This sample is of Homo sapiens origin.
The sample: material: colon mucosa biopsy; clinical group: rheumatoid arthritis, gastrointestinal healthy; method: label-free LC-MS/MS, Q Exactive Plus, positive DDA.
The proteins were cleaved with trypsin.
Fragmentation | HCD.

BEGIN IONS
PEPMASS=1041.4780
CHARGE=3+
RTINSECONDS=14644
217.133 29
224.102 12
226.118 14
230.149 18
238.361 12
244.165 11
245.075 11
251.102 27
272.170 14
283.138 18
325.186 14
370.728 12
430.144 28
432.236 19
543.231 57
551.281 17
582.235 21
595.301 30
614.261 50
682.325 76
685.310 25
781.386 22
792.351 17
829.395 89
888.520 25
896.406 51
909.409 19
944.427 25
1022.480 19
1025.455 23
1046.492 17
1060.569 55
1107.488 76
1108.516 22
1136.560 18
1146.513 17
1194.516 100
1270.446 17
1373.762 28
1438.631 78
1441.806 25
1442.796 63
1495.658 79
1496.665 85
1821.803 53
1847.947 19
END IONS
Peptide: MTKPPVQ[Deamidated]EMVDELQGPFSYDFSYWAR 0.45; or MTKPPVQEMVDELQ[Deamidated]GPFSYDFSYWAR 0.30; or MTKPPVQEMVDELQGPFSYDFSYWAR picked at isotope +1 0.15
Peak annotations (top candidate):
- 432.236: y3+
- 595.301: y4+
- 682.325: y5+
- 829.395: y6+
- 944.427: y7+
- 1107.488: y8+
- 1194.516: y9+
- 1438.631: y11+
- 1495.658: y12+
- 685.310: b12-NH3++
- 283.138: internal QGP
- 1496.665: y12+ isotope